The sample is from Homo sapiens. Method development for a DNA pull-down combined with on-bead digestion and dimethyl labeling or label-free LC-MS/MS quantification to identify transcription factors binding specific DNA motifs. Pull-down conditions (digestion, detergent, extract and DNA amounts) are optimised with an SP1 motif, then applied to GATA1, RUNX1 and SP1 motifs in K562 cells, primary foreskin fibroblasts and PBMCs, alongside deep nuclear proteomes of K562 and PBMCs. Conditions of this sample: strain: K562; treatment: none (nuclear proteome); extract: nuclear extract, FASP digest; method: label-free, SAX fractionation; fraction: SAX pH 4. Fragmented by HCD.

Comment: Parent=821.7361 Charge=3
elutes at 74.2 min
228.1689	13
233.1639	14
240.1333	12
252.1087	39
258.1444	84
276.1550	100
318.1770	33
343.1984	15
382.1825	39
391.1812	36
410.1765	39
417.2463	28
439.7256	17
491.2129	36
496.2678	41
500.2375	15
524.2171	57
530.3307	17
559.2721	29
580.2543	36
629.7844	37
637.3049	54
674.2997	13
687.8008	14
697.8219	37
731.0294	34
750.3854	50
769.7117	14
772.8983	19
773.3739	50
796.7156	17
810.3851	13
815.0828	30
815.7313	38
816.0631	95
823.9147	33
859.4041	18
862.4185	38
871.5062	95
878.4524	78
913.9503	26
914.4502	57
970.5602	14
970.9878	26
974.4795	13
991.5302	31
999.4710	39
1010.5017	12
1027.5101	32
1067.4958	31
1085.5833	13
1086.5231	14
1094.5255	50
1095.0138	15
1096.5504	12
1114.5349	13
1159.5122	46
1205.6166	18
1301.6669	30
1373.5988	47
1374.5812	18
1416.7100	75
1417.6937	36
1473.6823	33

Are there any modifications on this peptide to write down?
Yes, it carries carbamidomethylation on C13.

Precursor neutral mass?
It is 2462.186 Da, since (m/z − 1.00728) × 3 gives that value.

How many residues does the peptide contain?
Its length is 21 residues.

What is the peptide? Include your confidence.
- SANHNILQIVDVC(cam)HDVEKDEK - 0.99

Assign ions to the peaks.
| m/z | ion |
|---|---|
| 276.1550 | y2 |
| 816.0631 | prec-NH3^3 |
| 258.1444 | y2-H2O |
| 878.4524 | b8 |
| 524.2171 | b5 |
| 914.4502 | y15^2 M+1 |
| 637.3049 | b6 |
| 750.3854 | b7 |
| 1094.5255 | b19^2 |
| 1373.5988 | y11 |
| 1159.5122 | y9 |
| 496.2678 | b9^2 |
| 999.4710 | y8 |
| 382.1825 | a4 |
| 252.1087 | int(NH) |
| 410.1765 | b4 |
| 815.7313 | prec-H2O^3 |
| 862.4185 | y7 |
| 629.7844 | y10^2 |
| 580.2543 | y9^2 |
| 391.1812 | y3 |
| 731.0294 | y18^3 |
| 1027.5101 | y17^2 |
| 991.5302 | b9 |
| 913.9503 | y15^2 |
| 1205.6166 | b11 |
| 439.7256 | b8^2 |
| 500.2375 | y8^2 |